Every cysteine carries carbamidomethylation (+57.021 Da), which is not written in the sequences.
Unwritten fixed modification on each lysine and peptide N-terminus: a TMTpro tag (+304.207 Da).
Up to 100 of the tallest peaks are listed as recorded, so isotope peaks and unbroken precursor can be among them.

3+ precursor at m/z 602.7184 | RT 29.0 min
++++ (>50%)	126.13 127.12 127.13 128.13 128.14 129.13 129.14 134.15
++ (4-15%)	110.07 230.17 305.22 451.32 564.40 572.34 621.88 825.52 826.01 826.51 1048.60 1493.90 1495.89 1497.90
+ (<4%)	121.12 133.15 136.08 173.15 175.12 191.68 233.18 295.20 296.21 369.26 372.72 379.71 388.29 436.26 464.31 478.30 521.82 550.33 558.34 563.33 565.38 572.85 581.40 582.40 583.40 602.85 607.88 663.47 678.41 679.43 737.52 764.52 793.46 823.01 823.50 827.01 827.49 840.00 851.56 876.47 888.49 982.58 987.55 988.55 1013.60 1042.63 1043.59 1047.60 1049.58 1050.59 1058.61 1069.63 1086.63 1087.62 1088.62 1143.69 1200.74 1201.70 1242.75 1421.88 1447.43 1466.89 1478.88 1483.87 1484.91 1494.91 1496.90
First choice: KSMSTVIK - 50%; alternatively KSMSTVLK - 50%
Leucine and isoleucine cannot be told apart here.
Precursor neutral mass: 1805.133 Da
Labelled peaks (top candidate):
  126.13 reporter ion
  127.12 reporter ion
  127.13 reporter ion
  128.13 reporter ion
  128.14 reporter ion
  129.13 reporter ion
  129.14 reporter ion
  133.15 reporter ion
  134.15 reporter ion
  305.22 tag ion
  369.26 b1²⁺
  451.32 y1
  478.30 b3²⁺
  521.82 b4²⁺
  563.33 b5-H2O²⁺
  564.40 y2
  572.34 b5²⁺
  572.85 b5²⁺ iso1
  621.88 b6²⁺
  663.47 y3
  678.41 b7²⁺
  737.52 b1
  764.52 y4
  851.56 y5
  982.58 y6
  1042.63 b4
  1069.63 y7
  1143.69 b5
  1242.75 b6

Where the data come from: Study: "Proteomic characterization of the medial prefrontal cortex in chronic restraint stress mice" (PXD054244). Species of origin: Mus musculus. The sample: material: medial prefrontal cortex. Digestion: trypsin. Instrument: Orbitrap Fusion Lumos.